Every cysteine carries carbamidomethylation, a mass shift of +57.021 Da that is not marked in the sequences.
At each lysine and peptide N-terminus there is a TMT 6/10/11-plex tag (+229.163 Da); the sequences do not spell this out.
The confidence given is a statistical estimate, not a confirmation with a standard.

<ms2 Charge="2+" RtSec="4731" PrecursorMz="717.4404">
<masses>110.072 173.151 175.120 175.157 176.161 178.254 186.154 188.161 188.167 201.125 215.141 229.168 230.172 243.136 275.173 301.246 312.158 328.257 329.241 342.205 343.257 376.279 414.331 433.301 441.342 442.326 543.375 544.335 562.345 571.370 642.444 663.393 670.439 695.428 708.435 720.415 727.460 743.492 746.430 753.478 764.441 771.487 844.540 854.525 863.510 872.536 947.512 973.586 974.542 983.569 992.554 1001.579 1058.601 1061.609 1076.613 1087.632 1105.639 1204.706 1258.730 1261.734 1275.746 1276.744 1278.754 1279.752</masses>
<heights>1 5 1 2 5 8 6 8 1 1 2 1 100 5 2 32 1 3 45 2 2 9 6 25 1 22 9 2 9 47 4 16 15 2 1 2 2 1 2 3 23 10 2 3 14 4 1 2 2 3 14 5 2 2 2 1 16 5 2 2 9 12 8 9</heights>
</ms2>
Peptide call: VIEVTTEGK
How sure: 0.99
Modified residues: only the fixed ones
Bonds covered: 8 of 8
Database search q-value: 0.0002
Precursor neutral mass: 1432.866 Da
Residues whose order the peaks leave open: none
Peak assignments:
201.13	int(VT)
215.14	int(IE-CO)
230.17	intact tag
243.14	int(IE)
301.25	a1
329.24	b1
342.21	int(IEV)
376.28	y1
414.33	a2
433.30	y2
442.33	b2
543.38	a3
544.34	y3-H2O
562.35	y3
571.37	b3
642.44	a4
663.39	y4
670.44	b4
708.44	precursor-H2O++
743.49	a5
746.43	y5-H2O
753.48	b5-H2O
764.44	y5
771.49	b5
844.54	a6
854.53	b6-H2O
863.51	y6
872.54	b6
973.59	a7
974.54	y7-H2O
983.57	b7-H2O
992.55	y7
1001.58	b7
1058.60	b8
1087.63	y8-H2O
1105.64	y8

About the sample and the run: Species sampled: Desulfitobacterium hafniense DCB-2. Sample conditions: strain: DCB-2; material: cells; extract: OFF-Gel peptide fraction; fraction: 02. Proteolytic enzyme: trypsin. Mass spectrometer Orbitrap Fusion Lumos, fragmentation HCD.